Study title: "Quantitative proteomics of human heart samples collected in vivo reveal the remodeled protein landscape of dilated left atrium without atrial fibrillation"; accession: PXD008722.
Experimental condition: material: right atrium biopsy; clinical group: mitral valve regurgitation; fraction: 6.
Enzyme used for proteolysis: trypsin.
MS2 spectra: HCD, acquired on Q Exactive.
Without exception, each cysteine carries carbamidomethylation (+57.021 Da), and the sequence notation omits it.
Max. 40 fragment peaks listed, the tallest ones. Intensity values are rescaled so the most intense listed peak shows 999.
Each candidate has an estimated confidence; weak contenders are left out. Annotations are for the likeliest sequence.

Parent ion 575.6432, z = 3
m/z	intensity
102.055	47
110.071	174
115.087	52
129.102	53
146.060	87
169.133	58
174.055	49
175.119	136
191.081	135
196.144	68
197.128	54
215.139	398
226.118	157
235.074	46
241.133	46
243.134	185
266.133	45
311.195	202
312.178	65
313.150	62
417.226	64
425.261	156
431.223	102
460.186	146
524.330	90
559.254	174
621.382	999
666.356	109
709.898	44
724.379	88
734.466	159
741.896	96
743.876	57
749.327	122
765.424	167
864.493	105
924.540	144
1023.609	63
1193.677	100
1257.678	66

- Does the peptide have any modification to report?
  The answer is yes: oxidation on M6 and oxidation to kynurenine on W8.

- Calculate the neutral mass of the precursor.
  1723.908 Da, found by subtracting 1.00728 from the m/z and multiplying the difference by 3.

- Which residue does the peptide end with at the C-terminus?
  Arginine, symbol R.

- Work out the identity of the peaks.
  175.12 -> y1 +R, 312.18 -> y2 +H, 425.26 -> y3 +L, 524.33 -> y4 +V, 621.38 -> y5 +P, 311.20 -> y5++, 734.47 -> y6 +L, 924.54 -> y7 +W[Trp->Kynurenin], 1023.61 -> y8 +V, 1257.68 -> y10 +SM[Oxidation], 741.90 -> y12++ +PQ, 243.13 -> b2 +LE, 1193.68 -> y10-CH4SO, 709.90 -> y12-CH4SO++, 215.14 -> a2, 169.13 -> internal-PV-CO, 197.13 -> internal-PV, 226.12 -> internal-PQ, 235.07 -> internal-SM[Oxidation], 313.15 -> internal-PQS, 460.19 -> internal-PQSM[Oxidation], 559.25 -> internal-PQSM[Oxidation]V, 749.33 -> internal-PQSM[Oxidation]VW[Trp->Kynurenin], 102.06 -> imm E, 110.07 -> imm H

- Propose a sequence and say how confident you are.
  LEPQSM[Oxidation]VW[Trp->Kynurenin]LPVLHR
Match probability: 90%

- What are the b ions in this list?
  b2.

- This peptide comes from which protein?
  Dystrophin (DMD, P11532), residues 3287 to 3300 (shared; other genes: 1).

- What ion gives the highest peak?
  The ion y5 accounts for m/z 621.382: the last 5 residues (PVLHR), charge 1+.

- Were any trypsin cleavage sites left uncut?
  No site was missed.